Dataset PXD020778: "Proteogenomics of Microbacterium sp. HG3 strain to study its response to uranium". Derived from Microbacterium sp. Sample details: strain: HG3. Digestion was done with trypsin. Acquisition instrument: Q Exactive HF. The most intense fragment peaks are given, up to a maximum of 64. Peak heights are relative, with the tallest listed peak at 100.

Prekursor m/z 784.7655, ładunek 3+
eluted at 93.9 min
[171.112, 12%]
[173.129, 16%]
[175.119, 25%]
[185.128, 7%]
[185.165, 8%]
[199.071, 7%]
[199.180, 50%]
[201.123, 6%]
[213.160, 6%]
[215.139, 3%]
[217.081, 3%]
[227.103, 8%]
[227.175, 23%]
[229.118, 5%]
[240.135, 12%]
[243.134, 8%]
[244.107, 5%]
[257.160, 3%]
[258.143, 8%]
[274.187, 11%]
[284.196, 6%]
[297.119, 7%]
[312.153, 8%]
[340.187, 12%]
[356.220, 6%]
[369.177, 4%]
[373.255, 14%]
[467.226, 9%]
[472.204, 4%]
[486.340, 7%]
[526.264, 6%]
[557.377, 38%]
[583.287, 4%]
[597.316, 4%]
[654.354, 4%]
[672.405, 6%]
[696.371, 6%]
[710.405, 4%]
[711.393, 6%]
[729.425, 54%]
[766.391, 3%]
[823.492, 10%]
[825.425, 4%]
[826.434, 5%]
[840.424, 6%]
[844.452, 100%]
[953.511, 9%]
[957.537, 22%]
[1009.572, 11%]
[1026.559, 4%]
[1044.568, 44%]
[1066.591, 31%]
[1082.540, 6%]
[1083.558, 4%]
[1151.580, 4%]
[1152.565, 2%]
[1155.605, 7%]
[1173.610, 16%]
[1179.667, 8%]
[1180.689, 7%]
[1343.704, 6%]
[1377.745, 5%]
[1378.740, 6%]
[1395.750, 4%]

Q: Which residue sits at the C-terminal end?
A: Residue: arginine (R).

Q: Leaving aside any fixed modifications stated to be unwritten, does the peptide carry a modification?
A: No reportable modification.

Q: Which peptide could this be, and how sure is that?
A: IIEKPELWGLESIDGDALVVR
ID confidence: confident

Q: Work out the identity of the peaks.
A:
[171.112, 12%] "int GL"
[173.129, 16%] "int SI-CO"
[175.119, 25%] "y(1)"
[185.128, 7%] "int AL"
[185.165, 8%] "int LV-CO"
[199.071, 7%] "int ES-H2O"
[199.180, 50%] "a(2)"
[201.123, 6%] "int SI"
[213.160, 6%] "int LV"
[215.139, 3%] "int IE-CO"
[217.081, 3%] "int ES"
[227.103, 8%] "int PE"
[227.175, 23%] "b(2)"
[229.118, 5%] "int ID"
[240.135, 12%] "int EK-H2O"
[243.134, 8%] "int IE"
[244.107, 5%] "int WG"
[257.160, 3%] "y(2)-NH3"
[258.143, 8%] "int EK"
[274.187, 11%] "y(2)"
[284.196, 6%] "int ALV"
[297.119, 7%] "?"
[312.153, 8%] "?"
[340.187, 12%] "int PEL"
[356.220, 6%] "b(3)"
[369.177, 4%] "?"
[373.255, 14%] "y(3)"
[467.226, 9%] "?"
[472.204, 4%] "?"
[486.340, 7%] "y(4)"
[526.264, 6%] "int PELW"
[557.377, 38%] "y(5)"
[583.287, 4%] "int PELWG"
[597.316, 4%] "?"
[654.354, 4%] "?"
[672.405, 6%] "y(6)"
[696.371, 6%] "int PELWGL"
[710.405, 4%] "b(6)"
[711.393, 6%] "?"
[729.425, 54%] "y(7)"
[766.391, 3%] "?"
[823.492, 10%] "b(7)"
[825.425, 4%] "?"
[826.434, 5%] "y(8)-H2O"
[840.424, 6%] "?"
[844.452, 100%] "y(8)"
[953.511, 9%] "?"
[957.537, 22%] "y(9)"
[1009.572, 11%] "b(8)"
[1026.559, 4%] "y(10)-H2O"
[1044.568, 44%] "y(10)"
[1066.591, 31%] "b(9)"
[1082.540, 6%] "?"
[1083.558, 4%] "?"
[1151.580, 4%] "?"
[1152.565, 2%] "?"
[1155.605, 7%] "y(11)-H2O"
[1173.610, 16%] "y(11)"
[1179.667, 8%] "b(10)"
[1180.689, 7%] "?"
[1343.704, 6%] "y(13)"
[1377.745, 5%] "b(12)-H2O"
[1378.740, 6%] "b(12)-H2O isotope"
[1395.750, 4%] "b(12)"

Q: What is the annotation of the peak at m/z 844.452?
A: The ion y(8) accounts for m/z 844.452: the last 8 residues (DGDALVVR), charge 1+.